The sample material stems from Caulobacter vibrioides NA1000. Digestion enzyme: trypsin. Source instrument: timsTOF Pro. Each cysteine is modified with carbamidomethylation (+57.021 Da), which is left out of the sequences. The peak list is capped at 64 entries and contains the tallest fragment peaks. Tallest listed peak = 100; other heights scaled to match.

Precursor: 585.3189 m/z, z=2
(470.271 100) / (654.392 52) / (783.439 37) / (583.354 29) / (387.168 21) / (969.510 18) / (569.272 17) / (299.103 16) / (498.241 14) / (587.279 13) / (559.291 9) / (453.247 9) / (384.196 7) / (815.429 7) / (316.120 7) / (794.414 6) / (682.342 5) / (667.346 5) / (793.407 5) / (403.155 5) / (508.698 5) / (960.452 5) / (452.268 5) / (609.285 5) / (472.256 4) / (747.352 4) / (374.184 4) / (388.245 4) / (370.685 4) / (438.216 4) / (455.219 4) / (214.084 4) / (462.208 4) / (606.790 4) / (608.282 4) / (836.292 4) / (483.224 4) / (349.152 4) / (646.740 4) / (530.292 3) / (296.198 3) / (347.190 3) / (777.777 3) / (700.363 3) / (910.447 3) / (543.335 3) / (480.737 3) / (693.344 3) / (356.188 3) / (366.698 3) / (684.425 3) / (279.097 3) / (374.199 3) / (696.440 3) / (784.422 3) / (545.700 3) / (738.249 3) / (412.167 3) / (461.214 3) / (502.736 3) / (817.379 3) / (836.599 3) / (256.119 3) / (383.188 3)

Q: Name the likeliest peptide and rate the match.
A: SLWEALPPTR (99%)

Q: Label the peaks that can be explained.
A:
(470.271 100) y4 / (654.392 52) y6 / (783.439 37) y7 / (583.354 29) y5 / (387.168 21) internal-WEA / (969.510 18) y8 / (569.272 17) b5-H2O / (299.103 16) none / (498.241 14) none / (587.279 13) b5 / (559.291 9) none / (453.247 9) y4-NH3 / (384.196 7) none / (815.429 7) none / (316.120 7) none / (794.414 6) none / (682.342 5) none / (667.346 5) none / (793.407 5) none / (403.155 5) none / (508.698 5) none / (960.452 5) none / (452.268 5) none / (609.285 5) none / (472.256 4) none / (747.352 4) none / (374.184 4) none / (388.245 4) none / (370.685 4) none / (438.216 4) none / (455.219 4) none / (214.084 4) none / (462.208 4) none / (606.790 4) none / (608.282 4) none / (836.292 4) none / (483.224 4) none / (349.152 4) none / (646.740 4) none / (530.292 3) none / (296.198 3) none / (347.190 3) none / (777.777 3) none / (700.363 3) b6 / (910.447 3) none / (543.335 3) none / (480.737 3) none / (693.344 3) none / (356.188 3) y3-NH3 / (366.698 3) none / (684.425 3) none / (279.097 3) none / (374.199 3) none / (696.440 3) none / (784.422 3) none / (545.700 3) none / (738.249 3) none / (412.167 3) none / (461.214 3) none / (502.736 3) none / (817.379 3) none / (836.599 3) none / (256.119 3) none / (383.188 3) none

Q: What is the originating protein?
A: UDP-N-acetylmuramoyl-tripeptide--D-alanyl-D-alanine ligase (murF, A0A0H3C9K8), residues 402 to 411.